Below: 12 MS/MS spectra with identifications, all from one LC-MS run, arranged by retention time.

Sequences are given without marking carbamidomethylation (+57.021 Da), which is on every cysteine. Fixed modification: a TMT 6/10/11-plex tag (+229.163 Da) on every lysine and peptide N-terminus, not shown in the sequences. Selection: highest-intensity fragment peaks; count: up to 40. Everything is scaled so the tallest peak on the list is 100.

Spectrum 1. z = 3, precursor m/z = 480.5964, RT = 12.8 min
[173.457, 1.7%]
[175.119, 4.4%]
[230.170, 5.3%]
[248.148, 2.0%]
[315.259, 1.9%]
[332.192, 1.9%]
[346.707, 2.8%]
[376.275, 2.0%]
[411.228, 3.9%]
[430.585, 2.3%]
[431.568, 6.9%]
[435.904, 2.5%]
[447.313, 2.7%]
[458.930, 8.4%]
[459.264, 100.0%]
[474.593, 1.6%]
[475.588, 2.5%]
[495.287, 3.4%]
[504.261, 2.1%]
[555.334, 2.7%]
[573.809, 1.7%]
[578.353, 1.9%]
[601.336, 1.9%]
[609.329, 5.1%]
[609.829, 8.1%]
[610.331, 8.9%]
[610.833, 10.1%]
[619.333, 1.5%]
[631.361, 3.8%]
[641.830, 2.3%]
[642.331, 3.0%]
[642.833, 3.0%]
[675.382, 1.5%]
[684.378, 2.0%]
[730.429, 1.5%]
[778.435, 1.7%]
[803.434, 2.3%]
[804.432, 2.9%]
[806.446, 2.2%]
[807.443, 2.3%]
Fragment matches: y1 +R = 175.119, y3++ +CK = 346.707, y4++ +E = 411.228, b3 +LM[+15.9949]E = 619.333, y3-NH3 = 675.382, y4-H2O = 803.434, y4-NH3 = 804.432, b3-CH4SO = 555.334, b4-CH4SO = 684.378, a1 = 315.259, p-CH4SO+++ = 459.264, p-H2O+++ = 474.593, cleaved tag = 230.170
Candidate: LM[+15.9949]EECKR 0.90
Precursor mass error: -0.3 ppm
Intensity explained: 58%
Bond coverage: 3 of 6
Stretches of unproven order: L1-E3, C5-K6

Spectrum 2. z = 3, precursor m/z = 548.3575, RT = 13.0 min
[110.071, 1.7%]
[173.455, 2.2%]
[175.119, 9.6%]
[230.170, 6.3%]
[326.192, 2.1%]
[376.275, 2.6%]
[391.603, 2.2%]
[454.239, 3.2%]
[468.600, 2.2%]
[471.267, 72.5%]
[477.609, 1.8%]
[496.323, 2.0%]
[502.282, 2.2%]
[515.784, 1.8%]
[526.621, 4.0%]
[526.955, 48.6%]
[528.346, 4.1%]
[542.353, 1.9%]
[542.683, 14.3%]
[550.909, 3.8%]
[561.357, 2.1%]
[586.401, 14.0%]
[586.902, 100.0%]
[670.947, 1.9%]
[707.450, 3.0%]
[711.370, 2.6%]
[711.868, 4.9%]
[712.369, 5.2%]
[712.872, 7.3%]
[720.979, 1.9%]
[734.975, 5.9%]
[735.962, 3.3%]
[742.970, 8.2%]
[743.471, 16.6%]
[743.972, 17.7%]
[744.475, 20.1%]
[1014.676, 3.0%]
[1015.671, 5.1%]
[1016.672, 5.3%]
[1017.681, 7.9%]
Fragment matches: y1 +R = 175.119, y4 +PAQ = 471.267, b4++ = 586.902, b6++ +PA = 670.947, b7++ +Q = 734.975, y4-NH3 = 454.239, p-H2O+++ = 542.353, p-NH3+++ = 542.683, cleaved tag = 230.170
Candidate: LKKDPAQR 0.90
Precursor mass error: +0.5 ppm
Intensity explained: 51%
Bond coverage: 3 of 7
Stretches of unproven order: L1-D4, P5-A6

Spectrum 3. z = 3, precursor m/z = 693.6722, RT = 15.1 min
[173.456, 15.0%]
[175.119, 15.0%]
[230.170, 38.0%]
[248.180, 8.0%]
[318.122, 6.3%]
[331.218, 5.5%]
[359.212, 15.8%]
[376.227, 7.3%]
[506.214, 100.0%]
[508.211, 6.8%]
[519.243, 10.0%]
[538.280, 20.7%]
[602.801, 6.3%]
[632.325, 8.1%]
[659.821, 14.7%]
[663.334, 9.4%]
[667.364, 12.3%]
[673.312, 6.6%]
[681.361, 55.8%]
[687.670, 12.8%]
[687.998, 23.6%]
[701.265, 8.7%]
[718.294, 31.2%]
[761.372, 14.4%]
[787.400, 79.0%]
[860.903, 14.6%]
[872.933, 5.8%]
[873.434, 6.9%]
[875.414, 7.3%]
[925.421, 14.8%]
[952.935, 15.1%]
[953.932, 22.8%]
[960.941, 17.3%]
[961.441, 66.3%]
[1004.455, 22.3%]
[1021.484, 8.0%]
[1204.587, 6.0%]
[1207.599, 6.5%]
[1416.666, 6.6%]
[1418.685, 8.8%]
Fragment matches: y1 +R = 175.119, y4 +GNC = 506.214, y6 +PD = 718.294, y7++ +K = 538.280, y8 +E = 1204.587, y8++ = 602.801, y9++ +N = 659.821, y12++ +CLE = 860.903, b1 +E = 359.212, b2 +C = 519.243, b3 +L = 632.325, b4 +E = 761.372, b5 +N = 875.414, b6 +E = 1004.455, b7++ +K = 681.361, b9++ +PD = 787.400, b11++ +GN = 872.933, y2-NH3 = 318.122, y6-NH3 = 701.265, a1 = 331.218, p-H2O+++ = 687.670, p-NH3+++ = 687.998, cleaved tag = 230.170, b11++ 13C = 873.434
Candidate: ECLENEKPDGNCR 0.99
Precursor mass error: +1.0 ppm
Intensity explained: 70%
Bond coverage: 10 of 12
Stretches of unproven order: P8-D9, G10-N11

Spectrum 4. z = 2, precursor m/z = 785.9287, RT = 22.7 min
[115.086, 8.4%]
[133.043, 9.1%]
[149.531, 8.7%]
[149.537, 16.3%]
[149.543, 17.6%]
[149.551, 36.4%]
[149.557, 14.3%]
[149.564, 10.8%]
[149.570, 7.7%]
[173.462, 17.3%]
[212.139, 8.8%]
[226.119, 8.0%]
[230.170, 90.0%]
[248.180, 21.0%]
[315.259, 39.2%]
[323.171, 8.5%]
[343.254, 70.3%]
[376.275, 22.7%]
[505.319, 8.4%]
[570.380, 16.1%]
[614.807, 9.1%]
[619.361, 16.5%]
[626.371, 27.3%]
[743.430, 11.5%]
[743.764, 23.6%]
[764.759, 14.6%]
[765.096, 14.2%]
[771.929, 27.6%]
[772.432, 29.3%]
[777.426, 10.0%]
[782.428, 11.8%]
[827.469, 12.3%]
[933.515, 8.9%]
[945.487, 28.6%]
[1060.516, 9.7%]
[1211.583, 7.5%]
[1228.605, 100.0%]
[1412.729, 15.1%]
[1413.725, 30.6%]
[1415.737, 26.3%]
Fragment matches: y1 +K = 376.275, y2 +E = 505.319, y3 +N = 619.361, y4 +Y = 782.428, y5 +Y = 945.487, y6 +D = 1060.516, y8 +PA = 1228.605, y8++ = 614.807, b1 +L = 343.254, b4 +PAD = 626.371, y8-NH3 = 1211.583, a1 = 315.259, cleaved tag = 230.170
Candidate: LPADYYNEK 0.99
Precursor mass error: -1.0 ppm
Intensity explained: 50%
Bond coverage: 7 of 8
Stretches of unproven order: P2-A3

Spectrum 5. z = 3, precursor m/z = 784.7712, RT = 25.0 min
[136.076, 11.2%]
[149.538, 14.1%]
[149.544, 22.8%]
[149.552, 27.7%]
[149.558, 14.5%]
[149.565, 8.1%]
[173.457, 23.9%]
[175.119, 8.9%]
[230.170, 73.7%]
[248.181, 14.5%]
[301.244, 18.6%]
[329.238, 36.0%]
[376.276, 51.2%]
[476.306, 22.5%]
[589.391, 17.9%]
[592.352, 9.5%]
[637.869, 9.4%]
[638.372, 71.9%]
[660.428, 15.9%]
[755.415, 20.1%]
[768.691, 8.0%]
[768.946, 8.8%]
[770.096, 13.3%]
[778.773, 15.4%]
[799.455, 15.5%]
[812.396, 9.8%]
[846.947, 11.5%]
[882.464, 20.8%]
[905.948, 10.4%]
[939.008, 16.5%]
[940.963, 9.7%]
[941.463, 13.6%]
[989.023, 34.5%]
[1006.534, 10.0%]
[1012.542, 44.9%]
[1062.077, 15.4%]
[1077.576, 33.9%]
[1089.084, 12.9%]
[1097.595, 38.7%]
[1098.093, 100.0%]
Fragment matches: y1 +K = 376.276, y3 +TD = 592.352, y4 +Y = 755.415, y6++ +YK = 638.372, y10++ = 846.947, y11++ +A = 882.464, y12++ +L = 939.008, y13++ +F = 1012.542, b1 +V = 329.238, b2 +F = 476.306, b3 +L = 589.391, b4 +A = 660.428, b8 = 1077.576, b10++ +YK = 799.455, b13++ +YTD = 989.023, a1 = 301.244, p-H2O+++ = 778.773, immonium Y = 136.076, cleaved tag = 230.170
Candidate: VFLATNSDYKYTDK 0.99
Precursor mass error: -2.7 ppm
Intensity explained: 58%
Bond coverage: 8 of 13
Stretches of unproven order: T5-D8, Y9-K10, T12-D13

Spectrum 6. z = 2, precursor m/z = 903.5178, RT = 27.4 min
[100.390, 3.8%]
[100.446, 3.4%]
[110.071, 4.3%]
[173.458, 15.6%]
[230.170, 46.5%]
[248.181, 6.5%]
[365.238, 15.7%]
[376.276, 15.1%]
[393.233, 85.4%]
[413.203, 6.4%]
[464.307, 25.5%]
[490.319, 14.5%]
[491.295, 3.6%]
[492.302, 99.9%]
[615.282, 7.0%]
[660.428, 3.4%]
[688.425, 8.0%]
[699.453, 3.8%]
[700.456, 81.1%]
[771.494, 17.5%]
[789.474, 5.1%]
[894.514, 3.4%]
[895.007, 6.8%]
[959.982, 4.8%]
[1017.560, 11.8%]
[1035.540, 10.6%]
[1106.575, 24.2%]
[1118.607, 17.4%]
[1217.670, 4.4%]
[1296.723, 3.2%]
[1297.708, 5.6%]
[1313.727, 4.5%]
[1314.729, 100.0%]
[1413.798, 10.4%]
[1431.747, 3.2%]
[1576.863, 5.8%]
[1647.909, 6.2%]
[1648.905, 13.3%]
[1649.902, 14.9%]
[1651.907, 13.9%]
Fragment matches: y1 +K = 376.276, y2 +N = 490.319, y4 +PL = 700.456, y5 +A = 771.494, y7 +DM = 1017.560, y8 +T = 1118.607, y9 +V = 1217.670, y10 +P = 1314.729, y11 +V = 1413.798, b1 +Y = 393.233, b2 +V = 492.302, b4 +PV = 688.425, b5 +T = 789.474, b7 +DM = 1035.540, b8 +A = 1106.575, y10-H2O = 1296.723, y10-NH3 = 1297.708, a1 = 365.238, a2 = 464.307, a4 = 660.428, p-H2O++ = 894.514, p-NH3++ = 895.007, internal PVTD = 413.203, internal PVTDMA = 615.282, cleaved tag = 230.170
Candidate: YVPVTDMAPLNK 0.99
Precursor mass error: +2.6 ppm
Intensity explained: 85%
Bond coverage: 9 of 11
Stretches of unproven order: D6-M7, P9-L10

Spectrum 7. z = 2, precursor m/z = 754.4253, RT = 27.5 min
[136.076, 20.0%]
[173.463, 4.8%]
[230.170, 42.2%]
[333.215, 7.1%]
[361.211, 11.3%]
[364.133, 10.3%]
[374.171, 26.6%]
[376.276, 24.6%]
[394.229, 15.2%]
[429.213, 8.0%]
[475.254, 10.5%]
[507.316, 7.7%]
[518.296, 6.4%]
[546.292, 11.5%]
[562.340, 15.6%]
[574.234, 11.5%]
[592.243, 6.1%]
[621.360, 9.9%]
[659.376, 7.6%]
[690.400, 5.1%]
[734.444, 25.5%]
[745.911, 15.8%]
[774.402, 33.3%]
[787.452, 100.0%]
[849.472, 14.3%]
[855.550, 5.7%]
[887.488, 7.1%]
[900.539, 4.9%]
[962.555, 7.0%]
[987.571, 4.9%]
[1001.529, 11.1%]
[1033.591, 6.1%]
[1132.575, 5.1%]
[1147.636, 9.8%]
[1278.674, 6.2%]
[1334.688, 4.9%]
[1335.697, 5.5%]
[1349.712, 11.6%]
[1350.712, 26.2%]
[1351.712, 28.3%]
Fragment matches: y1 +K = 376.276, y2 +M = 507.316, y3 +N = 621.360, y4 +L = 734.444, y5 +D = 849.472, y6 +L = 962.555, y7 +A = 1033.591, y8 +N = 1147.636, b1 +M = 361.211, b2 +N = 475.254, b3 +A = 546.292, b4 +L = 659.376, b5 +D = 774.402, b6 +L = 887.488, b7 +N = 1001.529, b8 +M = 1132.575, a1 = 333.215, a3 = 518.296, p-NH3++ = 745.911, cleaved tag = 230.170
Candidate: MNALDLNMK 0.99
Precursor mass error: +3.7 ppm
Intensity explained: 46%
Bond coverage: 8 of 8
Stretches of unproven order: none

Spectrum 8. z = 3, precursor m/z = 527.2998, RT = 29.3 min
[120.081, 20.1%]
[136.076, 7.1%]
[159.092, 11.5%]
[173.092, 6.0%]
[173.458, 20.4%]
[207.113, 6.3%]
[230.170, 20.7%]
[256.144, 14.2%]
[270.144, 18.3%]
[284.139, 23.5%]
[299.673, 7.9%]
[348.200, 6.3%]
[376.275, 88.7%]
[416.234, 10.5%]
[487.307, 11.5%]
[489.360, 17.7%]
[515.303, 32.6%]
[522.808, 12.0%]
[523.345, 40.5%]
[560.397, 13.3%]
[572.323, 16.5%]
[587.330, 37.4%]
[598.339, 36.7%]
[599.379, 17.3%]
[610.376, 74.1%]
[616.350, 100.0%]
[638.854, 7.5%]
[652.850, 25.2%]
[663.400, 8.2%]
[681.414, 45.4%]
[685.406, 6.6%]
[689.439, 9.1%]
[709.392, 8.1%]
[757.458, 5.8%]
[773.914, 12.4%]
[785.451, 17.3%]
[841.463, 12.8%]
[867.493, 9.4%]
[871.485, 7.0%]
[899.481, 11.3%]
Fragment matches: y1 +K = 376.275, y2 +F = 523.345, y3 +S = 610.376, y4 +A = 681.414, y5 +W = 867.493, b2 +EG = 416.234, b3 +V = 515.303, b4 +T = 616.350, b6 +PW = 899.481, y4-H2O = 663.400, b4-H2O = 598.339, a3 = 487.307, a6 = 871.485, internal PW-CO = 256.144, internal PW = 284.139, immonium F = 120.081, immonium W = 159.092, cleaved tag = 230.170
Candidate: EGVTPWASFK 0.99
Precursor mass error: -2.3 ppm
Intensity explained: 66%
Bond coverage: 8 of 9
Stretches of unproven order: E1-G2

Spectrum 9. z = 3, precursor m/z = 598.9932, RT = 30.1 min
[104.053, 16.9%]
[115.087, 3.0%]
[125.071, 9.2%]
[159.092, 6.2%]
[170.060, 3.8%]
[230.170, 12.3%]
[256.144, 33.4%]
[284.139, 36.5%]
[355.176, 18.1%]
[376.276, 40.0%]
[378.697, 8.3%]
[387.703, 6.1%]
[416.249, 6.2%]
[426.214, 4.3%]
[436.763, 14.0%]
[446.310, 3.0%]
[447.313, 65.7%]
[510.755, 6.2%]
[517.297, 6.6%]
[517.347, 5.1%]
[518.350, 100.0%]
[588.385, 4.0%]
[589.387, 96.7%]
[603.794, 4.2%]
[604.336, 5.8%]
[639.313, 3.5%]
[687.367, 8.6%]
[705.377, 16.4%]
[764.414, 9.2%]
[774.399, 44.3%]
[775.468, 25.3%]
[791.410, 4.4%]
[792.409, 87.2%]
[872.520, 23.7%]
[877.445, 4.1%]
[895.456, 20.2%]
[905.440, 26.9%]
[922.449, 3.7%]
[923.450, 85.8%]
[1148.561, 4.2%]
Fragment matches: y1 +K = 376.276, y2 +A = 447.313, y3 +A = 518.350, y4 +A = 589.387, y5 +W = 775.468, y6 +P = 872.520, y6++ = 436.763, b1 +W = 416.249, b2 +T = 517.297, b4 +ST = 705.377, b5 +S = 792.409, b6 +M = 923.450, b4-H2O = 687.367, b5-H2O = 774.399, b6-H2O = 905.440, a5 = 764.414, a6 = 895.456, internal PW-CO = 256.144, internal PW = 284.139, internal PWA = 355.176, internal PWAA = 426.214, immonium M = 104.053, immonium W = 159.092, cleaved tag = 230.170
Candidate: WTSTSMPWAAAK 0.99
Precursor mass error: +2.1 ppm
Intensity explained: 91%
Bond coverage: 10 of 11
Stretches of unproven order: S3-T4

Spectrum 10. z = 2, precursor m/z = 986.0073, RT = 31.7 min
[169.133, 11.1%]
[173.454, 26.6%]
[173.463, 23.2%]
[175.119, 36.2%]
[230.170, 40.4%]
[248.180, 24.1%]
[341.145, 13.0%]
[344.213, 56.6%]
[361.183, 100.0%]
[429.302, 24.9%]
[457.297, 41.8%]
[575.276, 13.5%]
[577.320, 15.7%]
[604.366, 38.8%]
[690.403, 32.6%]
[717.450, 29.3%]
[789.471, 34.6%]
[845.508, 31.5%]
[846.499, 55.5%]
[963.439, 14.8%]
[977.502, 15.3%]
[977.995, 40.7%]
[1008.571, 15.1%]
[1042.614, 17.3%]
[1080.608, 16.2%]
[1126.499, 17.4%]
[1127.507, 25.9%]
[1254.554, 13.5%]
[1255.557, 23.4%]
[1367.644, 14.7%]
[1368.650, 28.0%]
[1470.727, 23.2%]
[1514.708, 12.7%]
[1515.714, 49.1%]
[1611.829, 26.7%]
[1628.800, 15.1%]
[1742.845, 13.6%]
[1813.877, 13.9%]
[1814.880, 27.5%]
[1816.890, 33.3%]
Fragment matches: y1 +R = 175.119, y3 +GE = 361.183, y5 +VD = 575.276, y9 = 963.439, y10 +Y = 1126.499, y11 +Q = 1254.554, y12 +L = 1367.644, y13 +F = 1514.708, b1 +N = 344.213, b2 +I = 457.297, b3 +F = 604.366, b4 +L = 717.450, b5 +Q = 845.508, b6 +Y = 1008.571, a2 = 429.302, cleaved tag = 230.170
Candidate: NIFLQYASTEVDGER 0.99
Precursor mass error: +2.7 ppm
Intensity explained: 45%
Bond coverage: 9 of 14
Stretches of unproven order: A7-E10, V11-D12, G13-E14

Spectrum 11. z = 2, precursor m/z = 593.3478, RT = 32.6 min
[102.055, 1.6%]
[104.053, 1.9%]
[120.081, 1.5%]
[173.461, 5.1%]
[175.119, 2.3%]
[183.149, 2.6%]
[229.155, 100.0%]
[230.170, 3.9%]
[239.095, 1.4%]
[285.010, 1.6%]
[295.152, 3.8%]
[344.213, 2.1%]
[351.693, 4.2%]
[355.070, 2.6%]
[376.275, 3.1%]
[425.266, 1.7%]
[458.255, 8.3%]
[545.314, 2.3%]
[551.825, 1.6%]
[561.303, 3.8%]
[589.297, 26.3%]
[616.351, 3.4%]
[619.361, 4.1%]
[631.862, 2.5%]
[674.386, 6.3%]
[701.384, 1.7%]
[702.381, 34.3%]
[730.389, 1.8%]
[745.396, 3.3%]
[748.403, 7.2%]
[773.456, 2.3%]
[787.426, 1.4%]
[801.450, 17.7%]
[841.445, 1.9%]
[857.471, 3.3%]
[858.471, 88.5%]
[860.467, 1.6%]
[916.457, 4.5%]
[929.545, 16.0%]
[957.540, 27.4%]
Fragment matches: y2 +PI = 229.155, b1 +N = 344.213, b2 +N = 458.255, b3 +M = 589.297, b4 +I = 702.381, b5 +V = 801.450, b6 +G = 858.471, b7 +V = 957.540, b6-NH3 = 841.445, a3 = 561.303, a4 = 674.386, a5 = 773.456, a7 = 929.545, immonium M = 104.053, cleaved tag = 230.170
Candidate: NNMIVGVPI 0.99
Precursor mass error: +1.7 ppm
Intensity explained: 83%
Bond coverage: 7 of 8
Stretches of unproven order: P8-I9

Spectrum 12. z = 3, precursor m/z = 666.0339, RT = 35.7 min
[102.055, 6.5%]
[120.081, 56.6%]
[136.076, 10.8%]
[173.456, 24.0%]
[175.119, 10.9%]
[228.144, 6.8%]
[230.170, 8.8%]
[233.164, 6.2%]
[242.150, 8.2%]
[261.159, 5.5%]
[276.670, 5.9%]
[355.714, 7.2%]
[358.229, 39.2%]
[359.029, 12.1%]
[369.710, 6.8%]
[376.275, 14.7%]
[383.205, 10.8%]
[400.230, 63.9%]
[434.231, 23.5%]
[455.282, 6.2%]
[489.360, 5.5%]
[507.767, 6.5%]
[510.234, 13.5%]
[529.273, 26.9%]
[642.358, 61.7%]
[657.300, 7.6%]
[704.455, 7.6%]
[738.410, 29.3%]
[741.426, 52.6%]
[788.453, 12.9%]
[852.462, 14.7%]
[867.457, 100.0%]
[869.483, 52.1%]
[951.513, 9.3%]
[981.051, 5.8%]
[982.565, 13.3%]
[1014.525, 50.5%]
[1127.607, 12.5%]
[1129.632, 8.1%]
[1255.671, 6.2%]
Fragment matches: y1 +R = 175.119, y4 +PGA = 400.230, y5 +E = 529.273, y6 +L = 642.358, y7 +V = 741.426, y8 +Q = 869.483, y9 +L = 982.565, y10 +F = 1129.632, b1 +Q = 358.229, b2 +P = 455.282, b4 +PW = 738.410, b5 +E = 867.457, b6 +F = 1014.525, b7 +L = 1127.607, b8 +Q = 1255.671, y2-H2O = 228.144, y4-NH3 = 383.205, y8-NH3 = 852.462, internal FL-CO = 233.164, internal LQ = 242.150, internal FL = 261.159, internal PPWE = 510.234, internal PPWEF = 657.300, immonium E = 102.055, immonium F = 120.081, cleaved tag = 230.170
Candidate: QPPWEFLQVLEPGAR 0.99
Precursor mass error: +0.9 ppm
Intensity explained: 82%
Bond coverage: 11 of 14
Stretches of unproven order: P3-W4, P12-A14

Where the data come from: Species: Homo sapiens. Experimental condition: material: sperm from semen; clinical group: normal. For digestion, trypsin was used. MS2 spectra: HCD, acquired on Orbitrap Fusion.